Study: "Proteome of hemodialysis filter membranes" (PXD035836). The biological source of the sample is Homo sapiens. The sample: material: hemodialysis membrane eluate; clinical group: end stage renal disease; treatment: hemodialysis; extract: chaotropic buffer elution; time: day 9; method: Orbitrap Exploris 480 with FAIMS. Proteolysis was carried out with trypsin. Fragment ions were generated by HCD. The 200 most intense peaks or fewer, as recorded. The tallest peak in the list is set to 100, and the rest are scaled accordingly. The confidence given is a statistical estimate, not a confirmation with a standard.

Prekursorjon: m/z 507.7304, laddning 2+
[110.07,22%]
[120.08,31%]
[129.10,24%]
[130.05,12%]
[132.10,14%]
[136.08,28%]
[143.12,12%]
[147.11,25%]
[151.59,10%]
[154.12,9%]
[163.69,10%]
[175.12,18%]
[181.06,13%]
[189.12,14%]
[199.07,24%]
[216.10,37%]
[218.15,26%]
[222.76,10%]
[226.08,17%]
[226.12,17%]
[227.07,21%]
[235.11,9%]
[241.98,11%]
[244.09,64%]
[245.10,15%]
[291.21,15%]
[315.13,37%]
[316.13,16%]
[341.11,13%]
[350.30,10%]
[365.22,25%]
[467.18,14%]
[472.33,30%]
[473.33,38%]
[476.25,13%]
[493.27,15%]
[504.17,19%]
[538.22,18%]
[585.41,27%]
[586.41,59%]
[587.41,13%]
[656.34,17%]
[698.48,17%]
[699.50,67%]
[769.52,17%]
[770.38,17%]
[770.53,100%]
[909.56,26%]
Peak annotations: 120.08 imm F, 129.10 y1-18, 136.08 imm Y, 147.11 y1, 218.15 y2, 227.07 b2-18, 341.11 b3-18, 365.22 y3, 476.25 y4-17, 493.27 y4, 504.17 b4-18, 656.34 y5, 770.38 y6
Sequence: EDNYQFAK
Match confidence: secure, 99%
Mods: none; Elemental formula: C45H63N11O16; Monoisotopic mass: 1013.4454 Da; Precursor mass error: +0.8 ppm; Explained intensity: 25%; Bonds covered: 6 of 7; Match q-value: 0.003; Protein: Ficolin-2 (FCN2, Q15485); Taxon: Homo sapiens; Neutral mass: 1013.446 Da; Order taken from the database: E1-D2